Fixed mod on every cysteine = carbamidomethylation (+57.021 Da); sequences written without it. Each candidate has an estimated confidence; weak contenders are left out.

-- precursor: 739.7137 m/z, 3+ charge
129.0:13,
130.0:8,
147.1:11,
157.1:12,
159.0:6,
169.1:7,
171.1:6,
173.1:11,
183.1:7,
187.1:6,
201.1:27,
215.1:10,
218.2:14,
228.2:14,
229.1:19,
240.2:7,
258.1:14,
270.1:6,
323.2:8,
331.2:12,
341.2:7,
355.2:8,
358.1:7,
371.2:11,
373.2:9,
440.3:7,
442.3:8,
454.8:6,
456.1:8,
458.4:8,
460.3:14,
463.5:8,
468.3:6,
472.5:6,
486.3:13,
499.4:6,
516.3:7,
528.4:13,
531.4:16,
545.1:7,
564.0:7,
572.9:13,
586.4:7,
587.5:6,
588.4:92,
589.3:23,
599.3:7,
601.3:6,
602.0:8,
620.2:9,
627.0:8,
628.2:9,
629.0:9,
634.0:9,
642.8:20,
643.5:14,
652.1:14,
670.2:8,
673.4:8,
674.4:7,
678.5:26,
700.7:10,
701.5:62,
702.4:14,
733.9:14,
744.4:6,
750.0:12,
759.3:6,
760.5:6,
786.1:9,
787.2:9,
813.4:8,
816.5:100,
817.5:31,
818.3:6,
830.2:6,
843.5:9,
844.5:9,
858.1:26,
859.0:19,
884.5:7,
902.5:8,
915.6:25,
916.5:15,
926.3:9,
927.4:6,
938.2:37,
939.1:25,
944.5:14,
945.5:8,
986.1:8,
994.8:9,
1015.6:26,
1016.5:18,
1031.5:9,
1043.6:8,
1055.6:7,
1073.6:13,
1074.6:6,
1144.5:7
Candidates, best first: {"IDELRDTTAEGTVDIGAEIAK": "99%"}
Modified residues: none
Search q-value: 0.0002
From protein: Acetyl-coenzyme A carboxylase carboxyl transferase subunit alpha (accA, A0ABU5LLX7)
Peak labels: 147.1 is y1 | 218.2 is y2 | 331.2 is y3 | 460.3 is y4 | 531.4 is y5 | 588.4 is y6 | 701.5 is y7 | 816.5 is y8 | 915.6 is y9 | 458.4 is y9++ | 1073.6 is y11 | 229.1 is b2 | 358.1 is b3 | 843.5 is b7 | 944.5 is b8 | 1015.6 is b9 | 1144.5 is b10 | 572.9 is b10++ | 601.3 is b11++ | 652.1 is b12++ | 442.3 is y4-H2O | 1055.6 is y11-H2O | 750.0 is b14-H2O++ | 201.1 is a2 or y2-NH3 | 733.9 is precursor-H2O+++ | 589.3 is y6 isotope | 702.4 is y7 isotope | 817.5 is y8 isotope | 945.5 is b8 isotope | 1074.6 is y11 isotope

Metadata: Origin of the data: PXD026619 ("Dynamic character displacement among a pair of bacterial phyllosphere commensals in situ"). Organisms in this study: Rhizobium sp. Leaf68 and Sphingomonas sp. Leaf257. Cell pellets lysed in urea with sonication, reduced, alkylated, trypsin digested, C18 desalted; analysed by nanoUPLC on Orbitrap Fusion Tribrid, 3% ACN/0.1% FA resolubilization. Digestion protease: trypsin. Instrument: Orbitrap Fusion, HCD. Fragment m/z values are accurate only to about 0.5.